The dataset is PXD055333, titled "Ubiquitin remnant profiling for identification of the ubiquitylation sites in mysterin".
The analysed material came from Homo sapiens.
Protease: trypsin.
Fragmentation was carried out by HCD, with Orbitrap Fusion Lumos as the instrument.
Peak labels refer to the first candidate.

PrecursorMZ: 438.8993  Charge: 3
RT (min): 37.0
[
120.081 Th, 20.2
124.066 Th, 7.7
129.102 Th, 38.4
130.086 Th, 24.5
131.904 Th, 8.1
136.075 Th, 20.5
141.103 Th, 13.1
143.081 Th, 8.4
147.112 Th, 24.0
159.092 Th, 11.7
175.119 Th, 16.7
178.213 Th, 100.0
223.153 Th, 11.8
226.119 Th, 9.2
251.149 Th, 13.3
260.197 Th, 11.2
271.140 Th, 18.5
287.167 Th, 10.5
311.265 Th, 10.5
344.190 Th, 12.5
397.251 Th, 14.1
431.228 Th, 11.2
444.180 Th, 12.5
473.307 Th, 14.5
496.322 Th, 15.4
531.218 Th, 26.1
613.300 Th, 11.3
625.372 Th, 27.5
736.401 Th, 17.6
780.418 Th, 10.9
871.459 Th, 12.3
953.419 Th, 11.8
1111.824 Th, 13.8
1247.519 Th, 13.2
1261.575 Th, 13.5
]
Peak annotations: 129.102 y1-H2O, 130.086 y1-NH3, 147.112 y1, 260.197 y2, 344.190 b2, 397.251 y3, 431.228 b3, 496.322 y4, 625.372 y5, 736.401 y6-NH3
Candidates:
* TK[+114.0429]SMQEVHIK (firm, 99%)
Modified residues: a diglycine remnant of ubiquitin on K2; Chemical formula: C55H95N17O18S; Calculated mass: 1313.6762 Da; Precursor mass error: -0.1 ppm; Intensity explained: 32%; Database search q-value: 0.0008; Species: Homo sapiens; Residues whose order the peaks leave open: T1-K2, M4-Q5